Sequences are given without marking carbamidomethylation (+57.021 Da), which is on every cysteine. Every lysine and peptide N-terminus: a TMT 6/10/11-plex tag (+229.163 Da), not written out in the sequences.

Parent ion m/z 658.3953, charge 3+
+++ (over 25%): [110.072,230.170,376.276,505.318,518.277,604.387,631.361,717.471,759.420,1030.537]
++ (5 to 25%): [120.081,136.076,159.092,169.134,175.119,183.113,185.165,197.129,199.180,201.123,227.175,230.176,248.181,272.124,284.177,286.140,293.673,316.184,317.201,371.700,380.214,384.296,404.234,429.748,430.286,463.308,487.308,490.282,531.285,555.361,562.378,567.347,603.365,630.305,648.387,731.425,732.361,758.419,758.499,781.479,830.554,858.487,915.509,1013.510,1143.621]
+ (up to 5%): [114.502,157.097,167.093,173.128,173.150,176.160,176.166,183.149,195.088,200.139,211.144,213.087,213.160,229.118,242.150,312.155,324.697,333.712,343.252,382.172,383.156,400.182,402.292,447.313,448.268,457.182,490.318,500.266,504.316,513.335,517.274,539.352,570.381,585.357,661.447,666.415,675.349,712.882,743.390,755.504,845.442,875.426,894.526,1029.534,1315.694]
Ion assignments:
internal-VG: 157.097
internal-IV-CO: 185.165
internal-LI-CO: 199.180
internal-DL-CO: 201.123
internal-IV: 213.160
internal-LI: 227.175
internal-DL: 229.118
whole tag: 230.170
internal-IQ: 242.150
internal-VGD: 272.124
internal-GDL: 286.140
b1+: 317.201
y1+: 376.276
internal-QVGD: 400.182
b2+: 404.234
y2-H2O+: 487.308
a3+: 490.282
b3-H2O+: 500.266
y2+: 505.318
b3+: 518.277
a4+: 603.365
y3+: 604.387
b4+: 631.361
y4+: 717.471
a5+: 731.425
b5+: 759.420
y5+: 830.554
b6+: 858.487
b7+: 915.509
b8-NH3+: 1013.510
b8+: 1030.537
b9+: 1143.621
Assignment: SSNIQVGDLIIVEK
Probability correct: 99%
Other possibilities: none
Modifications: only the fixed ones
Monoisotopic mass: 1972.1610 Da
Precursor error: +1.5 ppm
Matched intensity: 62%
Backbone bonds with an ion: 13 of 13
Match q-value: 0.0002
Protein's organism: Homo sapiens
Neutral mass: 1972.164 Da
Stretches of unproven order: none

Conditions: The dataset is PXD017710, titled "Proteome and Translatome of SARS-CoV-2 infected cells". Source species: Homo sapiens. Conditions of this sample: run type: fraction series; material: cells; fraction: 5. The digesting enzyme was trypsin. Instrument = Q Exactive HF; fragmentation = HCD.